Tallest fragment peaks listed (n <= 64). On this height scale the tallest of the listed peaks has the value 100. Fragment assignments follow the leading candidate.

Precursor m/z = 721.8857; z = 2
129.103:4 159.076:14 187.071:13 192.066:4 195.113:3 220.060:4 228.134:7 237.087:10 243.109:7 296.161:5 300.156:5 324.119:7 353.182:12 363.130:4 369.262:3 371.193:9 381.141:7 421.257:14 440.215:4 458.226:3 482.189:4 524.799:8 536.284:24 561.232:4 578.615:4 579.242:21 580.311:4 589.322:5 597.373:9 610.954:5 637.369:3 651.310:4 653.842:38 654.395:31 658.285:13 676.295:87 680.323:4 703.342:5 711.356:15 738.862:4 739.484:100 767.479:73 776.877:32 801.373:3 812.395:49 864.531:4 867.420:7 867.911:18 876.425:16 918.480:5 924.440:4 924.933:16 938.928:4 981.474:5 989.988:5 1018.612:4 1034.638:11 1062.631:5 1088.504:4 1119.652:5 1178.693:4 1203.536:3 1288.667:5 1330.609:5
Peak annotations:
* 237.087 = y1
* 296.161 = internal PPT
* 300.156 = internal EGL
* 324.119 = y2
* 353.182 = internal PPTG
* 363.130 = y3-H2O
* 369.262 = b3
* 381.141 = y3
* 440.215 = internal PPTGS
* 482.189 = y4
* 561.232 = y5-H2O
* 579.242 = y5
* 597.373 = b5
* 637.369 = b6-NH3
* 654.395 = b6
* 658.285 = y6-H2O
* 676.295 = y6
* 739.484 = a7
* 767.479 = b7
* 864.531 = b8
* 1034.638 = a10
* 1062.631 = b10
* 1119.652 = b11
Putative peptide: RVIVEGLPPTGSW[+31.9898] (90%)
Mods: dioxidation on W13
Calculated mass: 1441.7565 Da
Precursor mass error: +0.2 ppm
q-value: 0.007
Protein: Probable splicing factor, arginine/serine-rich 3 (rsp-3, Q9NEW6)
Organism: Caenorhabditis elegans
Residues the ladder does not order: R1-I3, V4-E5

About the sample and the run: Origin (species): Caenorhabditis elegans. The sample: strain: syp-4::ha(ie29); gfp::cosa-1(meIs8); genotype: HA-tagged SYP-4, GFP-tagged COSA-1; material: meiotic nuclei from germline; time: young adult (48 hours after L1); medium: peptone-enriched nematode growth medium with E. coli OP50; treatment: bait: anti-HA antibody (SYP-4::HA); extract: anti-HA immunoprecipitation, in-gel digestion. For digestion, chymotrypsin was used.